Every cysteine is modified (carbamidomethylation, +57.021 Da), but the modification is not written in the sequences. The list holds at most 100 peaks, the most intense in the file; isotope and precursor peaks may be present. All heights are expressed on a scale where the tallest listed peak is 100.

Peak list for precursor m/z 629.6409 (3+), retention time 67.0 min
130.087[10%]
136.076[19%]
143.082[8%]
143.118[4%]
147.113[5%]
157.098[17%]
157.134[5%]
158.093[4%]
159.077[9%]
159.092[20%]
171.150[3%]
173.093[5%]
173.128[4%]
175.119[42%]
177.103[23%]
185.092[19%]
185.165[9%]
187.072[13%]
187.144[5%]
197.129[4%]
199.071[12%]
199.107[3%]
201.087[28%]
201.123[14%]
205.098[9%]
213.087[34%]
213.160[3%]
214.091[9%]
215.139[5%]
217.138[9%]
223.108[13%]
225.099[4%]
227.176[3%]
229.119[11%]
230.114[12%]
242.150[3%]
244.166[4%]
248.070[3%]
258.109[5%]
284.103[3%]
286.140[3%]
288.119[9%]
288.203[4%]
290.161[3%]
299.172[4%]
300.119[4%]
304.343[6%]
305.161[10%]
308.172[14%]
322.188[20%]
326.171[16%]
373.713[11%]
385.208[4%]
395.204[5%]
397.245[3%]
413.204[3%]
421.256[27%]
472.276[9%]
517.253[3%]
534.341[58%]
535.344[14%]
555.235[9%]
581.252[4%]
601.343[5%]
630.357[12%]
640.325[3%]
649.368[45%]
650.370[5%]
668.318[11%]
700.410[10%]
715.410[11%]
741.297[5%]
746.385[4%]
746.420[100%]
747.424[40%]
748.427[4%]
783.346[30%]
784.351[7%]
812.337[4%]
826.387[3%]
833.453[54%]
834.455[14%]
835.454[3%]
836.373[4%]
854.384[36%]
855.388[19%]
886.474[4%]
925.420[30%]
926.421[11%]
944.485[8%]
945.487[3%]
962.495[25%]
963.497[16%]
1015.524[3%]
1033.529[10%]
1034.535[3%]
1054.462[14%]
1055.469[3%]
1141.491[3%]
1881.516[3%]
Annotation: none
Top candidate: unassigned
Observed mass: 1885.901 Da

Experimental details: Protease for the digest: trypsin. MS used: Q Exactive.